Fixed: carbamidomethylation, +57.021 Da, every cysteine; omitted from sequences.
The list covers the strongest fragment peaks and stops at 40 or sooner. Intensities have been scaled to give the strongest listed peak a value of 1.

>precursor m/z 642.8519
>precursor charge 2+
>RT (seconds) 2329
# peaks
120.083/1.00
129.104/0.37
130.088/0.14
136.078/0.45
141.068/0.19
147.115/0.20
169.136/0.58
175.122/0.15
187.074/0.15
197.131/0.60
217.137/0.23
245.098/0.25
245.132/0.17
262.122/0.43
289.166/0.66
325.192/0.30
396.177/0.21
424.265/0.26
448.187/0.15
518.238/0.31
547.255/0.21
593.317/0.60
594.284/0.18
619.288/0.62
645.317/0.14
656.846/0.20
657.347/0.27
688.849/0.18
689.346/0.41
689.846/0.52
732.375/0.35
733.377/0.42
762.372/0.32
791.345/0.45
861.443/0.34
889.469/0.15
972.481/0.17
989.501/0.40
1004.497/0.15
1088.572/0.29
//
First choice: VPVQVLDESGNK
Confidence in the match: 0.99
Other possibilities: n/a
Mass error: +13.3 ppm
Share of listed intensity explained: 35%
Measured neutral mass: 1283.689 Da
Peaks accounted for:
129.104 → y1-H2O+
130.088 → y1-NH3+
147.115 → y1+
169.136 → a2+
197.131 → b2+
325.192 → int. PVQ
424.265 → b4+
593.317 → y11++
762.372 → y7+
861.443 → y8+
972.481 → y9-NH3+
989.501 → y9+
1088.572 → y10+
Probably mixed in: ADFNVPM(+15.99)KDGVITNDNR (3+), giving y1+ 175.122, b2+ 187.074, y2+ 289.166, b4+ 448.187, y4+ 518.238, b5+ 547.255, y5+ 619.288, y6+ 732.375, b7+ 791.345

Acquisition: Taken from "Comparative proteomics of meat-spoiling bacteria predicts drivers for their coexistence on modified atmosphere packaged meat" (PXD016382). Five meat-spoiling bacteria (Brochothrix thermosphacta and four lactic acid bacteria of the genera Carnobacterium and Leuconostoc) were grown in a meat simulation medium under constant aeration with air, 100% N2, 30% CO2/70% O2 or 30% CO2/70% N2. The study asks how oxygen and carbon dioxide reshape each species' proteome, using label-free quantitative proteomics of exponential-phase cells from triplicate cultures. Cleaved with trypsin. Note that the data were acquired on Q Exactive HF-X with HCD fragmentation.